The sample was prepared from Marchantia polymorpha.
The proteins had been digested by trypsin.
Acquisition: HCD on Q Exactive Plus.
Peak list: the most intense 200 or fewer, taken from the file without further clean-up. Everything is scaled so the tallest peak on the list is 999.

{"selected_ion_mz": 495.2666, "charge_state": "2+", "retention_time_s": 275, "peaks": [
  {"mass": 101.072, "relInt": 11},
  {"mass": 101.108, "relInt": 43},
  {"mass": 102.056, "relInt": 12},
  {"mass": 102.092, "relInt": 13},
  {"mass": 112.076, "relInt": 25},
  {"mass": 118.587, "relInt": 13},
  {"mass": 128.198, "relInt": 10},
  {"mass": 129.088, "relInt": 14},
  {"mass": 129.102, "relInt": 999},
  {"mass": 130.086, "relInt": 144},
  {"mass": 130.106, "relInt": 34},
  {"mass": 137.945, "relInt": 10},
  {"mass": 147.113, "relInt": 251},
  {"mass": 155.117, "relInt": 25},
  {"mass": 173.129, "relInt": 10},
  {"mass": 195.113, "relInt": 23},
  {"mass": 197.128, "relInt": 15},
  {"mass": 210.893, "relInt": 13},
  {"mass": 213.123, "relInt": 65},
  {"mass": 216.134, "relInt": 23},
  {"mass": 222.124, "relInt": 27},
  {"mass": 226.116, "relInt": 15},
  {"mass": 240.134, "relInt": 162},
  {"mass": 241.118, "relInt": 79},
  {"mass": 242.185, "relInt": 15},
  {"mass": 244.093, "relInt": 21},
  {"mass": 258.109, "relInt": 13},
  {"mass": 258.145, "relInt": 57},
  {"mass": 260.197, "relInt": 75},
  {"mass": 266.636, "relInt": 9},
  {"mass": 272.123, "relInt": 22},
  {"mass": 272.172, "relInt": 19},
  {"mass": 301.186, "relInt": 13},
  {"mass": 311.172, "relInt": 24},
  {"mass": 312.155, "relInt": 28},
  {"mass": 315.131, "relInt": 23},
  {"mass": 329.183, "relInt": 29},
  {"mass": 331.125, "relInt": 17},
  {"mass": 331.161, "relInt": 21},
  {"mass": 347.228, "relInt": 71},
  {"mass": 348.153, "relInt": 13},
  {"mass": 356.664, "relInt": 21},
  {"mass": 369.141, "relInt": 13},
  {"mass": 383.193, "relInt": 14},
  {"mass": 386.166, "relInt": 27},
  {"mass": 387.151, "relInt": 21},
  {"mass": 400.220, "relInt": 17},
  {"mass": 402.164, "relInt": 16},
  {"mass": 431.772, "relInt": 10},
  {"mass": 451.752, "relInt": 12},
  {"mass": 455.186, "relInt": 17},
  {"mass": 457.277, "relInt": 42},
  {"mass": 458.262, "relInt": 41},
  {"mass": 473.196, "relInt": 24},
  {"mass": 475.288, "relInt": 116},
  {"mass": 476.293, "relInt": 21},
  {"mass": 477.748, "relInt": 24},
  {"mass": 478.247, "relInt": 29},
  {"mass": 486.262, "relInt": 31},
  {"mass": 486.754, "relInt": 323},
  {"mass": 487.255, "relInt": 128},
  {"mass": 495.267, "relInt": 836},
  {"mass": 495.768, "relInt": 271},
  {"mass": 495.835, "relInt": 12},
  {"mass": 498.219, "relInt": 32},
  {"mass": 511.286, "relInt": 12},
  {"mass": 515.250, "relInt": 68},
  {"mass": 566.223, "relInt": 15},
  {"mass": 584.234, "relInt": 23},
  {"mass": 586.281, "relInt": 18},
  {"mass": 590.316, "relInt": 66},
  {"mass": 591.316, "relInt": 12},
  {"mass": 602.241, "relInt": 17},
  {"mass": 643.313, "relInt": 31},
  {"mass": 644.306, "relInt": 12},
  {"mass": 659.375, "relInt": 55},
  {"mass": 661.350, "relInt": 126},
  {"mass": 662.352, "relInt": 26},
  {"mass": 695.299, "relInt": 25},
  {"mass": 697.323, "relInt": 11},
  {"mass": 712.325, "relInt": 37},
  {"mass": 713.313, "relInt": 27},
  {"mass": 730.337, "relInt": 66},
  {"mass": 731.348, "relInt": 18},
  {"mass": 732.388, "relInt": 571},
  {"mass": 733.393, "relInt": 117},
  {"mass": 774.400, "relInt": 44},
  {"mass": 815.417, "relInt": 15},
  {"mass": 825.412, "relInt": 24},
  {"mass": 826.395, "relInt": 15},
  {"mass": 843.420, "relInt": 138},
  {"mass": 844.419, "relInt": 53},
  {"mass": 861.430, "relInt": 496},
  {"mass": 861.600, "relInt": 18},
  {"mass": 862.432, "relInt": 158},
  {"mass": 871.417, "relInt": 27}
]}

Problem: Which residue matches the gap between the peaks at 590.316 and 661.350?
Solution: The gap comes to 71.034. The residue that fits is alanine (A), residue mass 71.037.

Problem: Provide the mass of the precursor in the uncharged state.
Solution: Neutral mass: 988.519 Da; formula: (m/z − 1.00728) × 2.

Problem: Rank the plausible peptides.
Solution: KEAADQSLK [0.99]

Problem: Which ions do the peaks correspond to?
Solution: {"101.072": "imm Q", "101.108": "a1", "102.056": "imm E", "129.102": "y1-H2O", "130.086": "y1-NH3", "130.106": "y1-H2O iso1", "147.113": "y1", "240.134": "b2-H2O", "241.118": "b2-NH3", "242.185": "y2-H2O", "244.093": "int(DQ)", "258.109": "int(AAD)", "258.145": "b2", "260.197": "y2", "272.123": "int(EAA)", "301.186": "a3", "311.172": "b3-H2O", "312.155": "b3-NH3", "315.131": "int(ADQ)", "329.183": "b3", "331.125": "int(DQS)", "347.228": "y3", "356.664": "b7-H2O(2+)", "383.193": "b4-NH3", "386.166": "int(AADQ)", "387.151": "int(EAAD)", "400.220": "b4", "402.164": "int(ADQS)", "457.277": "y4-H2O", "458.262": "y4-NH3", "475.288": "y4", "476.293": "y4 iso1", "486.262": "precursor-H2O(2+)", "486.754": "precursor-NH3(2+)", "487.255": "a5", "495.267": "precursor(2+)", "495.768": "precursor(2+) iso1", "498.219": "b5-NH3", "515.250": "b5", "590.316": "y5", "591.316": "y5 iso1", "661.350": "y6", "662.352": "y6 iso1", "712.325": "b7-H2O", "713.313": "b7-NH3", "730.337": "b7", "732.388": "y7", "733.393": "y7 iso1", "825.412": "b8-H2O", "826.395": "b8-NH3", "843.420": "b8", "844.419": "b8 iso1", "861.430": "y8", "862.432": "y8 iso1"}

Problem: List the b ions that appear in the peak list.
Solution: b2, b3, b4, b5, b7 and b8.

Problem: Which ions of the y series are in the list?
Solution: y1, y2, y3, y4, y5, y6, y7 and y8.

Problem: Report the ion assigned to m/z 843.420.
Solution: m/z 843.420: b8, the first 8 residues (KEAADQSL), charge 1+.